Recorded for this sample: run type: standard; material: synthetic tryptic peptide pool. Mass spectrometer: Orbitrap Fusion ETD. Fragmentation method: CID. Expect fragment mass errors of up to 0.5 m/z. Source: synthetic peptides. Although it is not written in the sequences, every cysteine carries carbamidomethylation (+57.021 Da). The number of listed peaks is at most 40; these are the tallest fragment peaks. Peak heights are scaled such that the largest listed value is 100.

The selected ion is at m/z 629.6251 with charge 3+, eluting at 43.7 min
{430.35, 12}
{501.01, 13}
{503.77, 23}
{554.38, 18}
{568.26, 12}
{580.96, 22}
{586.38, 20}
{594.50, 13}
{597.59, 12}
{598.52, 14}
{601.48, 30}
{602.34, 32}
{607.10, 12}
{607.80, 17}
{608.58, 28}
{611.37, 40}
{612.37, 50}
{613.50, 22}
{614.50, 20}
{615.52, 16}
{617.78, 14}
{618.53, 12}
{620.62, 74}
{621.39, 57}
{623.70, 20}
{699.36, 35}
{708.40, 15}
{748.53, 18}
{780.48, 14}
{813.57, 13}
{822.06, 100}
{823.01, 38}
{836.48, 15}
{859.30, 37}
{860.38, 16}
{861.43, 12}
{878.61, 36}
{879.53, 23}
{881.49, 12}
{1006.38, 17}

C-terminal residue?
It is lysine (K).

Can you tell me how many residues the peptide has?
It has 14 residues.

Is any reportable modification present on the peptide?
Yes. Modification entry: oxidation on M3.

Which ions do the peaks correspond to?
430.35 (y6++); 503.77 (y7++); 554.38 (y8++); 568.26 (y4); 623.70 (parent-H2O+++); 699.36 (y5); 748.53 (y11++); 780.48 (b6); 822.06 (y12++); 859.30 (y6); 860.38 (y6 13C); 878.61 (y13++); 881.49 (b7); 1006.38 (y7)

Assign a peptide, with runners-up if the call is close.
MLM[+15.9949]KFLTFCMEYEK (90%) / M[+15.9949]LMKFLTFCMEYEK (5%)

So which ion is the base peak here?
The annotation at m/z 822.06 is y12++, which stands for the last 12 residues (MKFLTFCMEYEK), charge 2+.

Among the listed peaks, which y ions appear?
y4, y5, y6, y7, y8, y11, y12 and y13.

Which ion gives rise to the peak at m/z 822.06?
m/z 822.06 is labelled y12++, which refers to the last 12 residues (MKFLTFCMEYEK), charge 2+.